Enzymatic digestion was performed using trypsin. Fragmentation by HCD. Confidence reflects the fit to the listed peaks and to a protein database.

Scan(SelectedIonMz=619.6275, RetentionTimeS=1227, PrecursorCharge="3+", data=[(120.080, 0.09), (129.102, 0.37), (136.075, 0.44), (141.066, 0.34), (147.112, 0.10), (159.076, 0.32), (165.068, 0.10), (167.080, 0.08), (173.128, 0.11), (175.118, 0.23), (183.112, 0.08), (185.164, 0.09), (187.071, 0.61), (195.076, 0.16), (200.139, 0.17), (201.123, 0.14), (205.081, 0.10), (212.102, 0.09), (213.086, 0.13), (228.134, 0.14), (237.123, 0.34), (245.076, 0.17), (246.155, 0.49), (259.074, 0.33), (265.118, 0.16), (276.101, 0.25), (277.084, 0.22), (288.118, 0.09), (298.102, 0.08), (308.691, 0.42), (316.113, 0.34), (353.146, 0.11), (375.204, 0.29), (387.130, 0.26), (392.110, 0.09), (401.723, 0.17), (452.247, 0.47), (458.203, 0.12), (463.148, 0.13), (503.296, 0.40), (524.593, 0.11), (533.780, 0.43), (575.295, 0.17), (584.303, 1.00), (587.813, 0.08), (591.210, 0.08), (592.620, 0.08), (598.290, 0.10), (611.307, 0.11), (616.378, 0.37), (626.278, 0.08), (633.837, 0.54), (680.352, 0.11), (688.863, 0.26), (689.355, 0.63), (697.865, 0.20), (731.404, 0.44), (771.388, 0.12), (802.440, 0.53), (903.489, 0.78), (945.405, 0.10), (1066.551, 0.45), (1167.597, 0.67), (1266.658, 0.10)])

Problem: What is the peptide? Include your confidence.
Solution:
#1 ADEM(+15.99)QVTYTADIKEAR (prob. 99%)

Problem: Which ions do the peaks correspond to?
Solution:
mz,ion
584.303,y10++
903.489,y8+
1167.597,y10+
689.355,y12-NH3++
187.071,b2+
633.837,y11++
802.440,y7+
246.155,y2+
452.247,y8++
1066.551,y9+
731.404,y6+
136.075,Y immonium
533.780,y9++
308.691,y5++
503.296,y4+
616.378,y5+
237.123,int(TY-CO)
316.113,b3+
259.074,int(EM(+15.99)-H2O)
159.076,a2+
688.863,y12-H2O++
276.101,int(M(+15.99)Q)
175.118,y1+
277.084,int(EM(+15.99))
697.865,y12++
200.139,int(QV-CO)
401.723,y7++
575.295,y10-H2O++
245.076,int(DE)
265.118,int(TY)
228.134,int(QV)
201.123,int(VT)
463.148,b4+
771.388,y13++
173.128,int(VT-CO)
598.290,precursor-CH4SO+++
1266.658,y11+
288.118,a3+
392.110,int(DEM(+15.99))
183.112,int(VT-H2O)
298.102,b3-H2O+
591.210,b5+
626.278,b6-CH4SO+

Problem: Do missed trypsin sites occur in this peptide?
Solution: Total missed: 1 (after K13).

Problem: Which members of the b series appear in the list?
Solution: b2, b3, b4 and b5.